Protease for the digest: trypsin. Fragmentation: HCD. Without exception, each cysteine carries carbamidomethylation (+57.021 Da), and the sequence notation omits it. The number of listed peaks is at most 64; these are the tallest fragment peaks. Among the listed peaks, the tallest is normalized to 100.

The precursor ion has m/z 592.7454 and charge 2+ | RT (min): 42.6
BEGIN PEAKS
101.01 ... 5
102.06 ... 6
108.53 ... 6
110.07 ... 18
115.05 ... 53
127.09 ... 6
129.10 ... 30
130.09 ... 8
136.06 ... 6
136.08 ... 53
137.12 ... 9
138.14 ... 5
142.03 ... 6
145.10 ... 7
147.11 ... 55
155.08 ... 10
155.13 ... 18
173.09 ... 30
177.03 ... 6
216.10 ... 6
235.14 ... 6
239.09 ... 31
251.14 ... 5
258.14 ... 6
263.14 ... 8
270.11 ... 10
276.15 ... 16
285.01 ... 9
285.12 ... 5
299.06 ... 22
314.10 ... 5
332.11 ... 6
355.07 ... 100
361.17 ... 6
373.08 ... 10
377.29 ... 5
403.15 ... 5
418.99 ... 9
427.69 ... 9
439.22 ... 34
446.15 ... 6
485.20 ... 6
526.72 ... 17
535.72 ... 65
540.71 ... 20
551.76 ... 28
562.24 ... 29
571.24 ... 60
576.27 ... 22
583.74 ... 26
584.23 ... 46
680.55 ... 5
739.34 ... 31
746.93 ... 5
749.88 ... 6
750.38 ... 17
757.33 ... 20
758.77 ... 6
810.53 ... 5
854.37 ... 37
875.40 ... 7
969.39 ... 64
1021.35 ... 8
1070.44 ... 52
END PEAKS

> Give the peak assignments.
102.06,immonium E
110.07,immonium H
115.05,b1
129.10,y1-H2O
130.09,y1-NH3
136.08,immonium Y
147.11,y1
216.10,b2
258.14,y2-H2O
276.15,y2
314.10,internal TDD-H2O
332.11,internal TDD
361.17,y5-H2O²⁺
427.69,y6²⁺
439.22,y3
446.15,b4
485.20,y7²⁺
526.72,y8-H2O²⁺
535.72,y8²⁺
576.27,y4
583.74,parent-H2O²⁺
584.23,parent-NH3²⁺
739.34,y5
854.37,y6
969.39,y7
1070.44,y8

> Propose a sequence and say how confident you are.
(+43.01)-ATDDYHYEK (99%)

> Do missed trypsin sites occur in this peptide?
None present.

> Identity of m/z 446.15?
What appears at m/z 446.15 is b4, namely the first 4 residues (ATDD), charge 1+.

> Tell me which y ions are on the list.
y1, y2, y3, y4, y5, y6, y7 and y8.

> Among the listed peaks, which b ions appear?
b1, b2 and b4.